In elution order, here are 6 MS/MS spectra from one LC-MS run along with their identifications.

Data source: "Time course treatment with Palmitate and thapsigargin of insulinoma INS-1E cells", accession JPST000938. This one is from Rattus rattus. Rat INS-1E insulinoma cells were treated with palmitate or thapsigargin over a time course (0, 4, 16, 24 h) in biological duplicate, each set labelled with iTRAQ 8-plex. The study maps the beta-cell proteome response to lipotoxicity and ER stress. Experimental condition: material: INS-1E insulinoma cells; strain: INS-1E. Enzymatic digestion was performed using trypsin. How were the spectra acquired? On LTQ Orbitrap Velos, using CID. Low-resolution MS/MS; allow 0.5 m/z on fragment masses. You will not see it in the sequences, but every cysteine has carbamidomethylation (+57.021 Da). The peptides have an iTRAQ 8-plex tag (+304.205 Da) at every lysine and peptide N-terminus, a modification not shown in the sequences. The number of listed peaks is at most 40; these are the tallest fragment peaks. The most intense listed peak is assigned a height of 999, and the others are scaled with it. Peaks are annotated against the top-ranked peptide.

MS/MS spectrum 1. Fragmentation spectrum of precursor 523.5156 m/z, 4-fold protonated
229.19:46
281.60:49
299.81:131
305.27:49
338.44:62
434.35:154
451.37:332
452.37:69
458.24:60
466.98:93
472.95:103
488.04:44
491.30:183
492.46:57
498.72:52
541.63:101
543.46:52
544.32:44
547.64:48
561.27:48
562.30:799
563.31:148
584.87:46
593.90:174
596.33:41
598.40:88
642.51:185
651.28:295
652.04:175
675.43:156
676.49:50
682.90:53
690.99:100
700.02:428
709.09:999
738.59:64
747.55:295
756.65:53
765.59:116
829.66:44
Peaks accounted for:
m/z 451.37: y1+
m/z 598.40: y2+
m/z 299.81: y2++
m/z 543.46: y6++
m/z 593.90: y7++
m/z 651.28: y8++
m/z 709.09: y9++
m/z 472.95: y9+++
m/z 765.59: y10++
m/z 829.66: y12++
m/z 491.30: b2+
m/z 562.30: b3+
m/z 675.43: b4+
m/z 682.90: b10++
m/z 747.55: b11++
m/z 584.87: y7-H2O++
m/z 642.51: y8-H2O++
m/z 700.02: y9-H2O++
m/z 434.35: b1+ or y1-NH3+
m/z 452.37: y1+ M+1
m/z 492.46: b2+ M+1
m/z 563.31: b3+ M+1
m/z 676.49: b4+ M+1
Peptide: EGALDDTRDSEM(ox)K, 0.99
Intensity explained: 81%

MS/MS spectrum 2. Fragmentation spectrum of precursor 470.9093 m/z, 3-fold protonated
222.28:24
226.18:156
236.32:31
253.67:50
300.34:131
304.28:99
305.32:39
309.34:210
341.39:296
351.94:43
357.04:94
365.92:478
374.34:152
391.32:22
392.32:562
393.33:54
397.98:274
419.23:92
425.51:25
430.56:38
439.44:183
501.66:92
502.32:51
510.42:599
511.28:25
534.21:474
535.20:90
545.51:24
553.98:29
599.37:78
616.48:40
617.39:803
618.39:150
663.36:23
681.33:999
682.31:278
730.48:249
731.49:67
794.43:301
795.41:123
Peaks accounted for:
m/z 304.28: y2+
m/z 419.23: y3+
m/z 534.21: y4+
m/z 681.33: y5+
m/z 341.39: y5++
m/z 794.43: y6+
m/z 397.98: y6++
m/z 510.42: y8++
m/z 392.32: b1+
m/z 617.39: b3+
m/z 309.34: b3++
m/z 730.48: b4+
m/z 365.92: b4++
m/z 439.44: b5++
m/z 663.36: y5-H2O+
m/z 599.37: b3-H2O+
m/z 357.04: b4-H2O++
m/z 545.51: b7-H2O++
m/z 393.33: b1+ M+1
m/z 535.20: y4+ M+1
m/z 618.39: b3+ M+1
m/z 682.31: y5+ M+1
m/z 731.49: b4+ M+1
m/z 795.41: y6+ M+1
Peptide: SPQIFDDER, 0.99
Intensity explained: 87%

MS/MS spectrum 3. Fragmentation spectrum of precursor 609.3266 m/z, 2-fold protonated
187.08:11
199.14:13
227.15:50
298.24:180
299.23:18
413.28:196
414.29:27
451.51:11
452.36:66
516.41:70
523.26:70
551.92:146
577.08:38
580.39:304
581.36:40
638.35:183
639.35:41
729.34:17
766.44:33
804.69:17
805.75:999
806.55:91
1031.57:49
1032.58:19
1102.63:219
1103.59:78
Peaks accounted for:
m/z 187.08: y2+
m/z 413.28: y4+
m/z 638.35: y7+
m/z 766.44: y8+
m/z 452.36: b1+
m/z 580.39: b2+
m/z 805.75: b5+
m/z 1031.57: b7+
m/z 1102.63: b8+
m/z 298.24: y3-H2O+
m/z 523.26: y6-H2O+
m/z 414.29: y4+ M+1
m/z 581.36: b2+ M+1
m/z 639.35: y7+ M+1
m/z 806.55: b5+ M+1
m/z 1032.58: b7+ M+1
m/z 1103.59: b8+ M+1
Peptide: FQPGAPEAP, 0.99
Intensity explained: 87%

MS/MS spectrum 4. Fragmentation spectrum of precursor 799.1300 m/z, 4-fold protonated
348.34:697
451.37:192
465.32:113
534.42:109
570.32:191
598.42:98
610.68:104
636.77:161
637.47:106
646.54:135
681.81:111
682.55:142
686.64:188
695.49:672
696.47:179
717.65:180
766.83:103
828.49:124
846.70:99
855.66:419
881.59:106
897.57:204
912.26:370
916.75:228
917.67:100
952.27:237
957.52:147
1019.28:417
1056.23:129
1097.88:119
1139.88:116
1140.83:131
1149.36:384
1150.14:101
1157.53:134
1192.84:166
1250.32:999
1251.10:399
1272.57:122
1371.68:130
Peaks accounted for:
m/z 451.37: y1+
m/z 598.42: y2+
m/z 695.49: y3+
m/z 348.34: y3++
m/z 897.57: y5+
m/z 646.54: y9++
m/z 681.81: y10++
m/z 717.65: y11++
m/z 855.66: y13++
m/z 912.26: y14++
m/z 1019.28: y16++
m/z 465.32: b1+
m/z 828.49: b4+
m/z 957.52: b5+
m/z 1157.53: b7+
m/z 1272.57: b8+
m/z 1371.68: b9+
m/z 916.75: b13++
m/z 952.27: b14++
m/z 1056.23: b16++
m/z 1149.36: b18++
m/z 1192.84: b19++
m/z 1250.32: b20++
m/z 534.42: b2-H2O+
m/z 696.47: y3+ M+1
Peptide: CSFEETVDVLM(ox)EAAAHGESDPM(ox)K, 0.99
Intensity explained: 76%

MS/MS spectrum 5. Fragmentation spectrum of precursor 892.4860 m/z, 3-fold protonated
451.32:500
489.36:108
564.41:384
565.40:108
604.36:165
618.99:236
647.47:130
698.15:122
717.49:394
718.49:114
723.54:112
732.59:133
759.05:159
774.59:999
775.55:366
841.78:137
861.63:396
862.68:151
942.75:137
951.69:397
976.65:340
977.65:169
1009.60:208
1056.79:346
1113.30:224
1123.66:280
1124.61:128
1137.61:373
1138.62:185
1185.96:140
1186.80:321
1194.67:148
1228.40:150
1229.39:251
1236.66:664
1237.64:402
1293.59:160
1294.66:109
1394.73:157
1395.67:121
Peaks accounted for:
m/z 451.32: y1+
m/z 564.41: y2+
m/z 774.59: y4+
m/z 861.63: y5+
m/z 976.65: y6+
m/z 1123.66: y7+
m/z 1194.67: y8+
m/z 489.36: b2+
m/z 604.36: b3+
m/z 717.49: b4+
m/z 1009.60: b6+
m/z 1137.61: b7+
m/z 1236.66: b8+
m/z 618.99: b8++
m/z 1293.59: b9+
m/z 647.47: b9++
m/z 1394.73: b10+
m/z 698.15: b10++
m/z 951.69: b15++
m/z 1056.79: b17++
m/z 1113.30: b18++
m/z 732.59: b11-H2O++
m/z 942.75: b15-H2O++
m/z 565.40: y2+ M+1
m/z 718.49: b4+ M+1
m/z 775.55: y4+ M+1
m/z 862.68: y5+ M+1
m/z 977.65: y6+ M+1
m/z 1124.61: y7+ M+1
m/z 1138.62: b7+ M+1
m/z 1237.64: b8+ M+1
m/z 1294.66: b9+ M+1
m/z 1395.67: b10+ M+1
Peptide: AIDIYEQVGTSAM(ox)DSPLLK, 0.99
Intensity explained: 87%

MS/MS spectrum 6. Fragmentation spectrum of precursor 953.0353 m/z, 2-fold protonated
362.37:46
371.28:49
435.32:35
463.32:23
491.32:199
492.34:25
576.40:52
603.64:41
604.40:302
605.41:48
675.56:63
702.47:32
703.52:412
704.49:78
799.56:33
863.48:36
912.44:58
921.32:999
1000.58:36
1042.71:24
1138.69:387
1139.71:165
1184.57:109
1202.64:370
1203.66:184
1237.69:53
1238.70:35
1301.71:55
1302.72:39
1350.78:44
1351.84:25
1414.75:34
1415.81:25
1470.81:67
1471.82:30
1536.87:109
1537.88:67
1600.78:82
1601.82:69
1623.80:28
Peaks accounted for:
m/z 435.32: y3+
m/z 863.48: y7+
m/z 1202.64: y10+
m/z 1301.71: y11+
m/z 1414.75: y12+
m/z 362.37: b1+
m/z 491.32: b2+
m/z 604.40: b3+
m/z 703.52: b4+
m/z 1042.71: b7+
m/z 1470.81: b11+
m/z 1184.57: y10-H2O+
m/z 1600.78: b12-NH3+
m/z 463.32: a2+
m/z 576.40: a3+
m/z 675.56: a4+
m/z 492.34: b2+ M+1
m/z 605.41: b3+ M+1
m/z 704.49: b4+ M+1
m/z 1203.66: y10+ M+1
m/z 1302.72: y11+ M+1
m/z 1415.81: y12+ M+1
m/z 1471.82: b11+ M+1
m/z 1601.82: b12-NH3+ M+1
Peptide: GELVPLETVLDM(ox)LR, 0.90
Intensity explained: 53%